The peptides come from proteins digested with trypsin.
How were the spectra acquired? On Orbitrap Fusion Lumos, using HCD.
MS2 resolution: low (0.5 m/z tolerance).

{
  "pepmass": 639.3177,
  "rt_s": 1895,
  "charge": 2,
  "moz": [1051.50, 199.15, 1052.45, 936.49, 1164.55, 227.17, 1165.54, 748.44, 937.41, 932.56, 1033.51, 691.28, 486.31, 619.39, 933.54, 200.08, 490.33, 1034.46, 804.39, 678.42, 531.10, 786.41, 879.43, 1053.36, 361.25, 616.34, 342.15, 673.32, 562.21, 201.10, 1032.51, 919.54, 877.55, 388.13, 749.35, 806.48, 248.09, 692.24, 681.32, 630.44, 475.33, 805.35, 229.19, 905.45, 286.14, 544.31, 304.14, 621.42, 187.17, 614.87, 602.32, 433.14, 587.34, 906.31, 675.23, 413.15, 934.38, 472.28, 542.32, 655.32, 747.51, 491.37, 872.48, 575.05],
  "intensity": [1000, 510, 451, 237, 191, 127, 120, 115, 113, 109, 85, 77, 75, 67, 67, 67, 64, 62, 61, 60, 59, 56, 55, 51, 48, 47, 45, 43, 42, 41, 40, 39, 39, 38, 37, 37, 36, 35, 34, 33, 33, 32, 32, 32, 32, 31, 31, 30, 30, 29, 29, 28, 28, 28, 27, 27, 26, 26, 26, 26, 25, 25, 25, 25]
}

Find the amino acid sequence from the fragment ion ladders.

The precursor appears at m/z 639.3177 with charge 2+; its neutral mass is 1276.621 Da.

Reading from the C-terminal end, the y series starts at water plus a proton (19.018):
y2 248.09: +229.07 = a gap consistent with D + N, or K/Q + T
y3 361.25: +113.16 = L/I
y4 490.33: +129.08 = E
y5 619.39: +129.06 = E
y6 748.44: +129.05 = E
y7 879.43: +130.99 = M
y8 936.49: +57.06 = G
y9 1051.50: +115.01 = D
y10 1164.55: +113.05 = L/I
Intact peptide (MH+) less the final y ion: 113.08 = L/I

b series read N-terminus first; origin at a proton (1.007):
b2 227.17: +226.16 = a gap consistent with E + P, or L/I + L/I
b3 342.15: +114.98 = D

That gives LLDGMEEEL[gap 229.07]; these steps do not settle the rest. Leu and Ile weigh the same, so both are written L.

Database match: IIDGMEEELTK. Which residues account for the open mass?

The gap of 229.07 is TK, calculated 229.143.
Peptide mass: 1276.622 Da (calculated).

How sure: 99%
Marked peaks: y2 (248.09); y3 (361.25); y4 (490.33); y5 (619.39); y6 (748.44); y7 (879.43); y8 (936.49); y9 (1051.50); y10 (1164.55); b2 (227.17); b3 (342.15); y4-18 (472.28); y5-17 (602.32); y8-17 (919.54); y9-18 (1033.51); a2 (199.15); y4 iso1 (491.37); y6 iso1 (749.35); y8 iso1 (937.41); y9 iso1 (1052.45); y10 iso1 (1165.54)